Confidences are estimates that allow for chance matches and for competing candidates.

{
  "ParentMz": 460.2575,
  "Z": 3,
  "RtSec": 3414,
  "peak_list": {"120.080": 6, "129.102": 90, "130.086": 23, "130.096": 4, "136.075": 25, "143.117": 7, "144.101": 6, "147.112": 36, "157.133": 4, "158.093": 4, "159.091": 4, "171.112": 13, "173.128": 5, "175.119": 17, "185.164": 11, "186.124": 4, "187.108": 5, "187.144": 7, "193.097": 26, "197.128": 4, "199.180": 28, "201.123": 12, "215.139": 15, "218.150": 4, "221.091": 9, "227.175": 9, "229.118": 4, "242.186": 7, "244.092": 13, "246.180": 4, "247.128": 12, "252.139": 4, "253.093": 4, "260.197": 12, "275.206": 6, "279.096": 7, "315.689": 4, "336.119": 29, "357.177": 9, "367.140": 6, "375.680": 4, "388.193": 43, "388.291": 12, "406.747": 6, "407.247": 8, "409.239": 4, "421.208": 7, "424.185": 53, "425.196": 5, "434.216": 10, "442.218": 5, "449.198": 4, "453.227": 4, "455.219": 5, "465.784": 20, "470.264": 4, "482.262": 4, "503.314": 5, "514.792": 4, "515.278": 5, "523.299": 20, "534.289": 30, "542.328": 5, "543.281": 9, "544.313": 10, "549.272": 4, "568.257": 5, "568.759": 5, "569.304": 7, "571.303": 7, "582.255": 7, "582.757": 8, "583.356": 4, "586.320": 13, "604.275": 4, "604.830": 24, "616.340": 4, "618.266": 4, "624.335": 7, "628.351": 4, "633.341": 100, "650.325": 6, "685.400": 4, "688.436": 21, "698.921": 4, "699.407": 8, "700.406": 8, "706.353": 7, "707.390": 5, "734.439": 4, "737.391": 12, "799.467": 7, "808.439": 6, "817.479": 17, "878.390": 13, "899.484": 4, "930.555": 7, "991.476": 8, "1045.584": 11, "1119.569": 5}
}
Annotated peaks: 147.11 is y1 +K, 275.21 is y2 +K, 388.29 is y3 +L, 503.31 is y4 +D, 688.44 is y6 +GK, 817.48 is y7 +E, 409.24 is y7^2, 930.56 is y8 +L, 465.78 is y8^2, 1045.58 is y9 +D, 523.30 is y9^2, 604.83 is y10^2 +Y, 633.34 is y11^2 +G, 171.11 is b2 +IG, 449.20 is b4 +YD, 991.48 is b9, 129.10 is y1-H2O, 130.09 is y1-NH3, 799.47 is y7-H2O, 514.79 is y9-NH3^2, 624.34 is y11-H2O^2, 143.12 is a2, 421.21 is a4, 336.12 is int(GYD), 136.08 is Imm-Y
Proposed peptide: IGYDLEGKDLKK - 0.99
Modifications: none; Chemical formula: C62H103N15O20; Monoisotopic mass: 1377.7504 Da; Precursor mass error: +0.2 ppm; Explained intensity: 44%; Bond coverage: 10 of 11; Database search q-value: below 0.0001; Measured neutral mass: 1377.751 Da; Residues whose order the peaks leave open: G7-K8

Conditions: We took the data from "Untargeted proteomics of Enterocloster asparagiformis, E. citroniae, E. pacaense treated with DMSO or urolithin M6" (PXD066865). Sample details: material: cell lysate; treatment: vehicle (DMSO); time: 4 h. Cleavage enzyme: trypsin. Note that the instrument was Orbitrap Fusion.